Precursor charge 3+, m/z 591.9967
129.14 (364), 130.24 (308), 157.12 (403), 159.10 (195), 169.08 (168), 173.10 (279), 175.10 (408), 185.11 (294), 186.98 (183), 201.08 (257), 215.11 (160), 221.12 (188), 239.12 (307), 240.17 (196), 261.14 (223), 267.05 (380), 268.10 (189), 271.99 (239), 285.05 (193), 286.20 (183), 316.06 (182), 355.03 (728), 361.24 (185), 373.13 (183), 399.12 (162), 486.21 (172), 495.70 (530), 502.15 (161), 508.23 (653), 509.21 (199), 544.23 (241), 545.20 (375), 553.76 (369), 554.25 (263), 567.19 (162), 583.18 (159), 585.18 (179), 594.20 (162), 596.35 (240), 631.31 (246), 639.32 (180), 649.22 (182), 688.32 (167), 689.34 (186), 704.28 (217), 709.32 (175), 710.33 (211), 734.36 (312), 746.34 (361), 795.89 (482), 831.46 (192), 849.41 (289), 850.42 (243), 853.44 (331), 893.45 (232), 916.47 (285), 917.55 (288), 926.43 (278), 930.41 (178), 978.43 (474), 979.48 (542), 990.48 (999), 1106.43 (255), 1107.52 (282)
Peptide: LAVDVGLKEDLIFADR (confident, 99%)
Modifications: none
Elemental formula: C80H132N20O25
Error: +0.6 ppm
Intensity explained: 29%
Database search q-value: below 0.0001
Protein match: Coproporphyrinogen III oxidase (Tery_2218, Q112X7)
Measured neutral mass: 1772.968 Da
Stretches of unproven order: L1-A2, G6-L7, A14-D15
Peaks accounted for:
129.14 364 n/a
130.24 308 n/a
157.12 403 a2 or y1-H2O
159.10 195 n/a
169.08 168 n/a
173.10 279 n/a
175.10 408 y1
185.11 294 b2
186.98 183 n/a
201.08 257 n/a
215.11 160 n/a
221.12 188 n/a
239.12 307 n/a
240.17 196 n/a
261.14 223 n/a
267.05 380 n/a
268.10 189 n/a
271.99 239 n/a
285.05 193 n/a
286.20 183 n/a
316.06 182 n/a
355.03 728 n/a
361.24 185 y3
373.13 183 n/a
399.12 162 b4 or b8++
486.21 172 n/a
495.70 530 n/a
502.15 161 n/a
508.23 653 y4
509.21 199 y4 M+1
544.23 241 n/a
545.20 375 n/a
553.76 369 y9++
554.25 263 n/a
567.19 162 n/a
583.18 159 n/a
585.18 179 n/a
594.20 162 n/a
596.35 240 n/a
631.31 246 n/a
639.32 180 y11++
649.22 182 n/a
688.32 167 y12++
689.34 186 n/a
704.28 217 n/a
709.32 175 n/a
710.33 211 n/a
734.36 312 y6
746.34 361 y13++
795.89 482 y14++
831.46 192 n/a
849.41 289 y7
850.42 243 n/a
853.44 331 n/a
893.45 232 n/a
916.47 285 n/a
917.55 288 n/a
926.43 278 n/a
930.41 178 n/a
978.43 474 y8
979.48 542 n/a
990.48 999 n/a
1106.43 255 y9
1107.52 282 n/a

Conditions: Biological source: Trichodesmium erythraeum IMS101. The sample: strain: IMS101. Digestion of the proteins employed trypsin. Which instrument? Orbitrap Fusion. Fragment tolerance: 0.5 m/z.